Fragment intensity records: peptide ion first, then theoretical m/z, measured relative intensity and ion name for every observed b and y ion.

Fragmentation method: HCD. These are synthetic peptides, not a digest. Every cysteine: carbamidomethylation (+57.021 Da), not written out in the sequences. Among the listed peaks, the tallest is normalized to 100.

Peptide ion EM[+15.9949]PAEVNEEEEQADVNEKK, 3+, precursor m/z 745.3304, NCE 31
147.113 6 y1
275.208 13 y2
277.085 35 b2
309.184 2 y5(2+)
402.217 2 y7(2+)
404.250 4 y3
445.175 2 b4
466.246 3 y8(2+)
518.293 15 y4
530.767 3 y9(2+)
574.218 3 b5
595.288 2 y10(2+)
617.362 16 y5
659.810 3 y11(2+)
673.286 3 b6
724.331 7 y12(2+)
732.389 17 y6
781.352 12 y13(2+)
787.329 3 b7
803.426 20 y7
830.887 16 y14(2+)
895.408 16 y15(2+)
916.372 2 b8
930.927 11 y16(2+)
979.453 100 y17(2+)
1044.439 1 b18(2+)
1045.414 2 b9
1060.527 10 y9
1189.570 9 y10
1318.612 6 y11
1447.655 3 y12
1561.698 4 y13
1660.766 1 y14

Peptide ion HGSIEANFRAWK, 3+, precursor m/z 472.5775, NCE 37
147.113 32 y1
195.088 100 b2
262.627 2 b5(2+)
280.669 1 y4(2+)
282.120 45 b3
333.192 11 y2
354.203 4 y5(2+)
395.204 68 b4
404.229 10 y3
411.224 4 y6(2+)
446.743 6 y7(2+)
506.752 38 b9(2+)
511.264 4 y8(2+)
524.246 53 b5
542.270 9 b10(2+)
560.330 12 y4
567.806 3 y9(2+)
595.283 14 b6
611.322 2 y10(2+)
635.310 4 b11(2+)
639.833 3 y11(2+)
707.399 30 y5
709.326 6 b7
821.442 35 y6
856.395 3 b8
892.479 42 y7
1012.496 2 b9
1021.521 35 y8
1083.533 1 b10
1134.605 1 y9

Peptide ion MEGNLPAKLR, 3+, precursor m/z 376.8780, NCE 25
175.119 6 y1
261.090 10 b2
288.203 6 y2
292.698 30 y5(2+)
349.240 8 y6(2+)
406.261 3 y7(2+)
416.298 7 y3
432.155 3 b4
434.772 65 y8(2+)
487.335 13 y4
499.293 76 y9(2+)
545.239 1 b5
584.388 100 y5
697.472 5 y6
811.515 1 y7

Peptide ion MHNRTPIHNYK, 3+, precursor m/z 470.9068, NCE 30
147.113 24 y1
269.107 47 b2
270.129 3 b4(2+)
281.143 3 y4(2+)
310.176 18 y2
320.653 24 b5(2+)
369.179 5 b6(2+)
386.211 11 y6(2+)
424.219 24 y3
425.721 5 b7(2+)
494.251 29 b8(2+)
514.785 8 y8(2+)
539.251 5 b4
551.272 42 b9(2+)
561.278 29 y4
571.807 100 y9(2+)
632.804 5 b10(2+)
640.336 97 y10(2+)
674.362 3 y5
771.415 13 y6
850.435 24 b7

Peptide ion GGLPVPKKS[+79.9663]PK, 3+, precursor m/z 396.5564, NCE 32
115.050 7 b2
147.113 25 y1
228.134 6 b3
244.166 28 y2
334.181 1 y5(2+)
382.707 57 y6(2+)
411.164 6 y3
432.241 4 y7(2+)
480.768 17 y8(2+)
537.310 20 y9(2+)
539.259 10 y4
764.407 100 y6
863.475 3 y7
960.528 2 y8